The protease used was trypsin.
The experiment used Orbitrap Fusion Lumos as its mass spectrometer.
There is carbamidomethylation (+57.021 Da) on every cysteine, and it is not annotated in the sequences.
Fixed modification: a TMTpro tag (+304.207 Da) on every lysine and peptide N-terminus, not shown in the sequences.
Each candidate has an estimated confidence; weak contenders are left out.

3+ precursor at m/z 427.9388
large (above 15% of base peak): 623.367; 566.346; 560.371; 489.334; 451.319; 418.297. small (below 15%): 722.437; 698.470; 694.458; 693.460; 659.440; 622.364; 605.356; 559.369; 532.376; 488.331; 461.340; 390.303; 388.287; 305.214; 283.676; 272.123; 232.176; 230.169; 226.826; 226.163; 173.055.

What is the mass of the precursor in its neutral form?
1280.795 Da, obtained as 3 × (m/z − 1.00728).

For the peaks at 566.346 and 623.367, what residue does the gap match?
The peaks are 57.021 apart, matching glycine (G) with residue mass 57.021.

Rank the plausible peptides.
LAAVGDK, probability 0.99

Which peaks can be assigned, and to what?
{"173.06": "int. GD", "226.16": "y1^2", "272.12": "int. VGD", "283.68": "y2^2", "305.21": "cleaved tag", "390.30": "a1", "418.30": "b1", "451.32": "y1", "461.34": "a2", "489.33": "b2", "532.38": "a3", "560.37": "b3", "566.35": "y2", "605.36": "y3-18", "623.37": "y3", "659.44": "b4", "722.44": "y4"}

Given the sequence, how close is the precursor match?
Using the theoretical m/z of 427.9389, one obtains an error of -0.3 ppm.

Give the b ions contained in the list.
b1, b2, b3 and b4.

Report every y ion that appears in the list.
y1, y2, y3 and y4.

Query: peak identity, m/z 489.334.
Ion: b2. m/z: 489.334. Corresponds to the first 2 residues (LA), charge 1+.